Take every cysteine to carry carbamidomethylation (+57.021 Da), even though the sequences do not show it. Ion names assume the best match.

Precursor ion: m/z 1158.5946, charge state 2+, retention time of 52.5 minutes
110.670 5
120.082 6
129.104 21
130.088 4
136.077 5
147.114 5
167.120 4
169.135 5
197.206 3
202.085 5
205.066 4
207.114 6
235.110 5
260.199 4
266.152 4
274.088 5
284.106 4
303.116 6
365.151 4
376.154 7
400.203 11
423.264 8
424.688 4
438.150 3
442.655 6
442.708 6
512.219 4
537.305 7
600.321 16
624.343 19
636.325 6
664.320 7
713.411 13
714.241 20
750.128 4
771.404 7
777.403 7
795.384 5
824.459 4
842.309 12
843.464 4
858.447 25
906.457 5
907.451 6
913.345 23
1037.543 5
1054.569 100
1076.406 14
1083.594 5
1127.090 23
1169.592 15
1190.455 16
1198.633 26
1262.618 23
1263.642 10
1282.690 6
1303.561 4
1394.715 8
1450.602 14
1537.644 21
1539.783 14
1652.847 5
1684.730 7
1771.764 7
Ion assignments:
imm(F)	120.082
y1-H2O	129.104
y1-NH3	130.088
imm(Y)	136.077
y1	147.114
SN internal	202.085
GM(ox) internal	205.066
SF-CO internal	207.114
SF internal	235.110
y2	260.199
SNY internal	365.151
b4-CH4SO	400.203
y3	423.264
FSNY internal	512.219
y4	537.305
b6-CH4SO	600.321
y5	624.343
a6	636.325
b6	664.320
b7-CH4SO	713.411
y6	771.404
b7	777.403
y7	858.447
b8	906.457
y9-NH3	1037.543
y9	1054.569
b10-CH4SO	1083.594
y10	1169.592
b11	1262.618
y11	1282.690
y13	1539.783
y14	1652.847
Leading candidate: KMGM(ox)SIIEQLDPVSFSNYLK
Reliability: fair
Also possible: KM(ox)GMSIIEQLDPVSFSNYLK, speculative
Precursor neutral mass: 2315.175 Da

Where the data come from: Species of origin: Homo sapiens. Fragmentation method: HCD.